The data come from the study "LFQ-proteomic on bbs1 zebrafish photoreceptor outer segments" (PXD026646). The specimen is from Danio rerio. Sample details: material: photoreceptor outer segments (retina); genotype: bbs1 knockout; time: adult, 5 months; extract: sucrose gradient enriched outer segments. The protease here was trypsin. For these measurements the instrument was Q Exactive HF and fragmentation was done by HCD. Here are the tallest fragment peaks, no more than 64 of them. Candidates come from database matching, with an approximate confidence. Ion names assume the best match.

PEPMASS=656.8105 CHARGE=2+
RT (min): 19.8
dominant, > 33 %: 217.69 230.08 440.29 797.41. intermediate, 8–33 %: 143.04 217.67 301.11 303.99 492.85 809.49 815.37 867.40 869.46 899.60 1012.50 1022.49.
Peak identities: 230.08 b2, 301.11 b3, 440.29 y4, 797.41 y8, 1012.50 y11
Sequence: NDAGSAGNGEPPVK - very likely, 90%
Theoretical neutral mass: 1311.6055 Da
Matched intensity: 43%
Cleavages seen: 4 of 13
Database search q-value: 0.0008
Residues the ladder does not order: N1-D2, G4-A6, G7-E10, P11-K14